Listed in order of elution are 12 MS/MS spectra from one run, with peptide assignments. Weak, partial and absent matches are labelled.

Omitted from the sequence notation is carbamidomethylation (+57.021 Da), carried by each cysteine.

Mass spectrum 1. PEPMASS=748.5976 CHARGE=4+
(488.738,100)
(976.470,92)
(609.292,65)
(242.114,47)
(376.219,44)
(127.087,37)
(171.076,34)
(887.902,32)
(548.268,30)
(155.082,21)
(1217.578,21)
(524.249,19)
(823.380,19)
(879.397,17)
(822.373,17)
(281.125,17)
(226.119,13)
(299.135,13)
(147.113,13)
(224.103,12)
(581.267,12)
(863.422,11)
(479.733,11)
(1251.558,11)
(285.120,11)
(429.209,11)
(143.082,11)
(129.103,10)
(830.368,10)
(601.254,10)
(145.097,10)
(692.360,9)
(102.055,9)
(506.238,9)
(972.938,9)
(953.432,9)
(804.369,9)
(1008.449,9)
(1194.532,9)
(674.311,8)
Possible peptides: not identified

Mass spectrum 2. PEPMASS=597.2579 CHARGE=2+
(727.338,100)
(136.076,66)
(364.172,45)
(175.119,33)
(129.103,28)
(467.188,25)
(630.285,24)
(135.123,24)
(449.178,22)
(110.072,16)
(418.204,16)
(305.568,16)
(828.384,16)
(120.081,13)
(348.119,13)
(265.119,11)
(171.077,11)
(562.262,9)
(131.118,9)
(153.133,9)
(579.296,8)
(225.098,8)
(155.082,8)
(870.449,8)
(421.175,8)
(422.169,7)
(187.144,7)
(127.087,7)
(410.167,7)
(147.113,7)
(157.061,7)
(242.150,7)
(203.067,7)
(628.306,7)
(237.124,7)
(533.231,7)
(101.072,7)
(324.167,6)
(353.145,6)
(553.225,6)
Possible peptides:
#1 DSYTPPDQDR | 0.99
Monoisotopic mass: 1192.4996 Da
Precursor mass error: +1.3 ppm
Taxon: Mus musculus
Termini: one end was not made by the enzyme
Marked peaks: 175.119 is y1, 418.204 is y3, 533.231 is y4, 630.285 is y5, 727.338 is y6, 364.172 is y6 2+, 828.384 is y7, 203.067 is b2, 348.119 is b3-H2O, 237.124 is int(YT-CO), 265.119 is int(YT), 553.225 is int(PPDQD), 101.072 is Imm-Q, 136.076 is Imm-Y

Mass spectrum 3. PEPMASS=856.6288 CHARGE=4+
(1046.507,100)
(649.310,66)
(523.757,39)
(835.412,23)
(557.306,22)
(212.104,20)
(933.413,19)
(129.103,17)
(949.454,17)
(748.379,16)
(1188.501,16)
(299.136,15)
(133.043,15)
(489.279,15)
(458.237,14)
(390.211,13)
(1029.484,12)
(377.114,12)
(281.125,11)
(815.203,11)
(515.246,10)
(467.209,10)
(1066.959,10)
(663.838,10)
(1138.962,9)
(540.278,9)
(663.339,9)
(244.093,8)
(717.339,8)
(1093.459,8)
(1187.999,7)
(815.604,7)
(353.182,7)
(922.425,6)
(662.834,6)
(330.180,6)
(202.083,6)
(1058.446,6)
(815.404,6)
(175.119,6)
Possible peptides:
#1 SNKQVCTDINECETGQHNCVPNSVCVNTR picked at isotope +3 | 0.75
#2 SNKQVCTDINECETGQHN[+0.9840]CVPNSVCVNTR picked at isotope +2 | 0.15
Marked peaks (best match): 175.119 is y1, 390.211 is y3, 489.279 is y4, 649.310 is y5, 748.379 is y6, 835.412 is y7, 949.454 is y8, 202.083 is b2, 330.180 is b3, 458.237 is b4, 557.306 is b5, 717.339 is b6, 933.413 is b8, 467.209 is b8 2+, 523.757 is b9 2+, 1058.446 is b18 2+, 1187.999 is b20 2+, 540.278 is b5-NH3, 212.104 is int(PN), 244.093 is int(NE), 281.125 is int(PNS-H2O), 299.136 is int(PNS), 377.114 is int(CTD), 133.043 is Imm-C(cam), 1188.501 is b20 2+ isotope

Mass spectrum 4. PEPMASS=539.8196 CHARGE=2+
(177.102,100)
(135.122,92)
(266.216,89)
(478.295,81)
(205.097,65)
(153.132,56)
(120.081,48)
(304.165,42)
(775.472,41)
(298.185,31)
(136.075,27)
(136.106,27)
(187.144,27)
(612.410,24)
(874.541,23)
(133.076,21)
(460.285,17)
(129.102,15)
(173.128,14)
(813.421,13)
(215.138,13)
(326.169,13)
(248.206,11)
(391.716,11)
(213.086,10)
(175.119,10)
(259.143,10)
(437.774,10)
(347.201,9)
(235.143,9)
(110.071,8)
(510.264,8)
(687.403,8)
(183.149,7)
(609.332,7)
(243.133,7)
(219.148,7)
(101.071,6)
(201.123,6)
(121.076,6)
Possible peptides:
#1 GFVYK[+6.0201]PDLK[+6.0201] | 0.99
Monoisotopic mass: 1077.6261 Da
Precursor mass error: -1.4 ppm
Taxon: Mus musculus
Marked peaks: 153.132 is y1, 266.216 is y2, 478.295 is y4, 612.410 is y5, 775.472 is y6, 874.541 is y7, 437.774 is y7 2+, 205.097 is b2, 304.165 is b3, 813.421 is b7, 135.122 is y1-H2O, 136.106 is y1-NH3, 248.206 is y2-H2O, 460.285 is y4-H2O, 177.102 is a2, 213.086 is int(PD), 298.185 is int(YK[+6.0201]), 326.169 is int(PDL), 347.201 is int(K[+6.0201]PD), 510.264 is int(YK[+6.0201]PD), 120.081 is Imm-F, 136.075 is Imm-Y

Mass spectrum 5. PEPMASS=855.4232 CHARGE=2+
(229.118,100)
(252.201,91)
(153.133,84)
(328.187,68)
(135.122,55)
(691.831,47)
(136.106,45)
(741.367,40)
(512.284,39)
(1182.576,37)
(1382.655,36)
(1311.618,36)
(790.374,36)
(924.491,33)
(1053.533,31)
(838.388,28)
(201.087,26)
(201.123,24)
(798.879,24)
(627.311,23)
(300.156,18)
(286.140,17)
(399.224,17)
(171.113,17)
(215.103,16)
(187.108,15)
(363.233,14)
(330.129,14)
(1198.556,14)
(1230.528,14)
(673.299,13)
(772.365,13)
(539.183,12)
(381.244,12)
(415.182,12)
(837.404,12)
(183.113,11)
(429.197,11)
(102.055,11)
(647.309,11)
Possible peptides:
#1 IDVAEEEK[+6.0201]YDMEVK[+6.0201] | 0.99
Monoisotopic mass: 1708.8268 Da
Precursor mass error: +2.9 ppm
Taxon: Mus musculus
Marked peaks: 153.133 is y1, 252.201 is y2, 381.244 is y3, 512.284 is y4, 627.311 is y5, 790.374 is y6, 924.491 is y7, 1053.533 is y8, 1182.576 is y9, 1311.618 is y10, 1382.655 is y11, 691.831 is y11 2+, 741.367 is y12 2+, 798.879 is y13 2+, 229.118 is b2, 328.187 is b3, 399.224 is b4, 1198.556 is b10, 135.122 is y1-H2O, 136.106 is y1-NH3, 363.233 is y3-H2O, 772.365 is y6-H2O, 647.309 is y10-H2O 2+, 201.123 is a2, 171.113 is int(VA), 187.108 is int(DV-CO), 201.087 is int(AE), 215.103 is int(DV), 286.140 is int(DVA), 300.156 is int(VAE), 330.129 is int(AEE), 415.182 is int(DVAE), 429.197 is int(VAEE), 539.183 is int(YDME), 102.055 is Imm-E

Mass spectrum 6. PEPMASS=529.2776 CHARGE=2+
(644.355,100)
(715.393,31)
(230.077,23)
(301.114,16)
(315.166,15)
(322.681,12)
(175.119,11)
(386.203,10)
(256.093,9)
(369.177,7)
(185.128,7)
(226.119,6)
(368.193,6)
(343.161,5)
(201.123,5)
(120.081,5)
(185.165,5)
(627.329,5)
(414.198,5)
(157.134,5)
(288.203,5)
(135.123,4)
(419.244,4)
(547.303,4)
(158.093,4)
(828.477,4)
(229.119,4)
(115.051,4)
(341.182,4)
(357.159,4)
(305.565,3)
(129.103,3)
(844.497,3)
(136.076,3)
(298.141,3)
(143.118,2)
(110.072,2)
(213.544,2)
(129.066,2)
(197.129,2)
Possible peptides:
#1 GGDLAPQMLR | 0.99
Monoisotopic mass: 1056.5386 Da
Precursor mass error: +1.9 ppm
Termini: one end was not made by the enzyme
Marked peaks: 175.119 is y1, 288.203 is y2, 419.244 is y3, 547.303 is y4, 644.355 is y5, 322.681 is y5 2+, 715.393 is y6, 828.477 is y7, 115.051 is b2, 230.077 is b3, 343.161 is b4, 414.198 is b5, 158.093 is y1-NH3, 627.329 is y5-NH3, 315.166 is a4, 386.203 is a5, 157.134 is int(LA-CO), 185.128 is int(LA), 201.123 is int(DL-CO), 226.119 is int(PQ), 229.119 is int(DL), 357.159 is int(PQM)

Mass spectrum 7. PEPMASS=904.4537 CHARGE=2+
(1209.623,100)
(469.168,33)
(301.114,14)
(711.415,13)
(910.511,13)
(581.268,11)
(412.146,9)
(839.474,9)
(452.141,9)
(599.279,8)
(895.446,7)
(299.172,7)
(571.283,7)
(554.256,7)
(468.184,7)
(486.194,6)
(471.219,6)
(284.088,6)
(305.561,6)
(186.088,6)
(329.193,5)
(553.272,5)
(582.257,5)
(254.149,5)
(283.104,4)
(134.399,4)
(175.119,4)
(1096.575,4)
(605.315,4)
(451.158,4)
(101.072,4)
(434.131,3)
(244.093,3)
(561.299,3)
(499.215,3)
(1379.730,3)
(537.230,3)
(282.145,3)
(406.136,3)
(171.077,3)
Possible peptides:
#1 QGDQGIP[+15.9949]GEAGAP[+15.9949]GLVGPR | 0.75
#2 something unlisted | 0.25
Marked peaks: 175.119 is y1, 329.193 is y3, 711.415 is y7, 839.474 is y9, 910.511 is y10, 1096.575 is y12, 1209.623 is y13, 605.315 is y13 2+, 1379.730 is y15, 186.088 is b2, 301.114 is b3, 486.194 is b5, 599.279 is b6, 283.104 is b3-H2O, 284.088 is b3-NH3, 412.146 is b4-NH3, 468.184 is b5-H2O, 469.168 is b5-NH3, 581.268 is b6-H2O, 582.257 is b6-NH3, 101.072 is a1, 571.283 is a6, 895.446 is p-H2O 2+, 171.077 is int(P[+15.9949]G), 244.093 is int(DQ), 254.149 is int(VGP), 299.172 is int(QGI), 499.215 is int(P[+15.9949]GEAGA)

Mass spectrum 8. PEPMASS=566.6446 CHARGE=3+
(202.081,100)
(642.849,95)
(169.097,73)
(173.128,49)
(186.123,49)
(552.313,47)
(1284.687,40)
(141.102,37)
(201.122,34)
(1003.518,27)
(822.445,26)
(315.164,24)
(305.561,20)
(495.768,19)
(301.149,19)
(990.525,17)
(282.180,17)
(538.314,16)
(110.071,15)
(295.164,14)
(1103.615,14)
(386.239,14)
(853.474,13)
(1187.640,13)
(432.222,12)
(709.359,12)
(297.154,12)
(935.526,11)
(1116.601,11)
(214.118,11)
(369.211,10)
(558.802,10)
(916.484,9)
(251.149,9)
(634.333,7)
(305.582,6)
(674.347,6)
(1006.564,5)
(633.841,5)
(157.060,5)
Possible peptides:
#1 ISNVPAISNKLEHLY | 0.99
Monoisotopic mass: 1696.9148 Da
Precursor mass error: -1.7 ppm
Taxon: Mus musculus
Termini: one end was not made by the enzyme
Marked peaks: 295.164 is y2, 432.222 is y3, 674.347 is y5, 916.484 is y7, 1003.518 is y8, 1116.601 is y9, 558.802 is y9 2+, 1187.640 is y10, 1284.687 is y11, 642.849 is y11 2+, 201.122 is b2, 315.164 is b3, 633.841 is y11-H2O 2+, 634.333 is y11-NH3 2+, 297.154 is b3-H2O, 1006.564 is b10-H2O, 173.128 is a2, 141.102 is int(PA-CO), 169.097 is int(PA), 186.123 is int(NV-CO), 202.081 is int(SN), 214.118 is int(NV), 251.149 is int(HL), 282.180 is int(PAI), 301.149 is int(SNV), 369.211 is int(PAIS), 110.071 is Imm-H

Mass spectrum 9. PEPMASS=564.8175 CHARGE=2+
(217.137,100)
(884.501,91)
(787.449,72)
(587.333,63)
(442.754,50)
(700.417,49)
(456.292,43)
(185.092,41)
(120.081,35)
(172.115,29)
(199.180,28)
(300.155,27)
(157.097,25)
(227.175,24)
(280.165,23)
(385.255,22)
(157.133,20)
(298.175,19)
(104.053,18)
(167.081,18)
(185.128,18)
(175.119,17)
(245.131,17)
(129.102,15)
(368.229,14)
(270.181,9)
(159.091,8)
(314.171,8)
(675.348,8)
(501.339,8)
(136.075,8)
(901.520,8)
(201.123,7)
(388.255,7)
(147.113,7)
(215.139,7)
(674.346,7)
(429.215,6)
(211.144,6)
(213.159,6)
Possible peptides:
#1 MLPSLMAPLR | 0.99
Monoisotopic mass: 1127.6195 Da
Precursor mass error: +0.8 ppm
Taxon: Mus musculus
Termini: one end was not made by the enzyme
Marked peaks: 175.119 is y1, 385.255 is y3, 456.292 is y4, 587.333 is y5, 700.417 is y6, 787.449 is y7, 884.501 is y8, 442.754 is y8 2+, 245.131 is b2, 429.215 is b4, 368.229 is y3-NH3, 217.137 is a2, 157.097 is int(PS-CO), 167.081 is int(PS-H2O), 185.092 is int(PS), 201.123 is int(SL), 211.144 is int(LP), 280.165 is int(LPS-H2O), 298.175 is int(LPS), 104.053 is Imm-M

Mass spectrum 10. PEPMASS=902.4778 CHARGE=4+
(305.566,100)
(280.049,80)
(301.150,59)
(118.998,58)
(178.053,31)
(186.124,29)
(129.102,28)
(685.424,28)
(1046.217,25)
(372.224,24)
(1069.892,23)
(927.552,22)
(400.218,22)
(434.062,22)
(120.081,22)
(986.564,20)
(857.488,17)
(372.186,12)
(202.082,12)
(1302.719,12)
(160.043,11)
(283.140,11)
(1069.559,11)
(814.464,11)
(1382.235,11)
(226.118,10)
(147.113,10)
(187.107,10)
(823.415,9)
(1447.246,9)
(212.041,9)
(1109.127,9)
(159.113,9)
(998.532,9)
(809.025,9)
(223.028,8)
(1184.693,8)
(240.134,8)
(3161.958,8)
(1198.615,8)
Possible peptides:
#1 VSNVAGSVECSADLFVKEPATFIEKLEPSQLLK picked at isotope +1 | 0.90
Monoisotopic mass: 3604.8699 Da
Taxon: Mus musculus
Marked peaks: 147.113 is y1, 685.424 is y6, 814.464 is y7, 927.552 is y8, 1184.693 is y10, 857.488 is y15 2+, 1109.127 is y19 2+, 1382.235 is y24 2+, 1069.559 is y29 3+, 187.107 is b2, 301.150 is b3, 400.218 is b4, 129.102 is y1-H2O, 283.140 is b3-H2O, 159.113 is a2, 372.224 is a4, 372.186 is int(SNVA), 120.081 is Imm-F, 1069.892 is y29 3+ isotope

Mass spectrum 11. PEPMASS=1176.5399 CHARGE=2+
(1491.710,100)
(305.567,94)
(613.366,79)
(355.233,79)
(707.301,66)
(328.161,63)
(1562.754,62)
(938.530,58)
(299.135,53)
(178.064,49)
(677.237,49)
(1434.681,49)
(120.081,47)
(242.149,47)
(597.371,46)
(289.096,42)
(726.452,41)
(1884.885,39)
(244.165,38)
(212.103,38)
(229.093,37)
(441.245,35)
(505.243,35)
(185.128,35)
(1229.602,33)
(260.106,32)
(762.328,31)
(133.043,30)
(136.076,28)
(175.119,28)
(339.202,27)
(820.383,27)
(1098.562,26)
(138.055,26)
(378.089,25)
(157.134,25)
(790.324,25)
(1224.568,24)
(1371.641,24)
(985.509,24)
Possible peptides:
#1 ALDCCGIAGPLEQFISDTCPK | 0.99
Monoisotopic mass: 2351.0596 Da
Precursor mass error: +2.4 ppm
Taxon: Mus musculus
Termini: one end was not made by the enzyme
Marked peaks: 244.165 is y2, 505.243 is y4, 707.301 is y6, 820.383 is y7, 1224.568 is y10, 1434.681 is y12, 1491.710 is y13, 1562.754 is y14, 185.128 is b2, 677.237 is b6, 790.324 is b7, 157.134 is a2, 762.328 is a7, 242.149 is int(GIA), 339.202 is int(IAGP), 378.089 is int(CCG), 120.081 is Imm-F, 133.043 is Imm-C(cam)

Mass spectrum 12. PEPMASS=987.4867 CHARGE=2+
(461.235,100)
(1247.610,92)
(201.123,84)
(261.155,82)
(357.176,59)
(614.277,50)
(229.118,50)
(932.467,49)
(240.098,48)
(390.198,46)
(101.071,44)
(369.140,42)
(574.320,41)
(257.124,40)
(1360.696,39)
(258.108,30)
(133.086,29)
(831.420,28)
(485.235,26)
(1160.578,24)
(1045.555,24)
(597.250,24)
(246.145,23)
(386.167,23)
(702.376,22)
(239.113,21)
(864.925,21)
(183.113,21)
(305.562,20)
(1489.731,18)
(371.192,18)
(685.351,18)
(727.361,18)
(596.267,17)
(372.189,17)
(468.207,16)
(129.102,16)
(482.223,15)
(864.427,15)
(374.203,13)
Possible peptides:
#1 N[+0.9840]LQQEISDLTEQIAEGGK | 0.98
Monoisotopic mass: 1972.9589 Da
Precursor mass error: -0.0 ppm
Marked peaks: 261.155 is y3, 390.198 is y4, 461.235 is y5, 574.320 is y6, 702.376 is y7, 831.420 is y8, 932.467 is y9, 1045.555 is y10, 1160.578 is y11, 1247.610 is y12, 1360.696 is y13, 1489.731 is y14, 229.118 is b2, 357.176 is b3, 485.235 is b4, 614.277 is b5, 727.361 is b6, 129.102 is y1-H2O, 372.189 is y4-H2O, 685.351 is y7-NH3, 864.427 is y16-H2O 2+, 864.925 is y16-NH3 2+, 468.207 is b4-NH3, 596.267 is b5-H2O, 597.250 is b5-NH3, 201.123 is a2, 240.098 is int(QE-H2O), 257.124 is int(QQ), 258.108 is int(QE), 371.192 is int(QEI), 386.167 is int(QQE), 101.071 is Imm-Q

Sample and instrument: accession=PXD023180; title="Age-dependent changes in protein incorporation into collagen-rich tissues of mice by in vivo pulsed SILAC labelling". The sample was prepared from Mus musculus. The sample: treatment: pulsed SILAC heavy lysine diet. Proteins were digested with trypsin. Fragmentation used: HCD.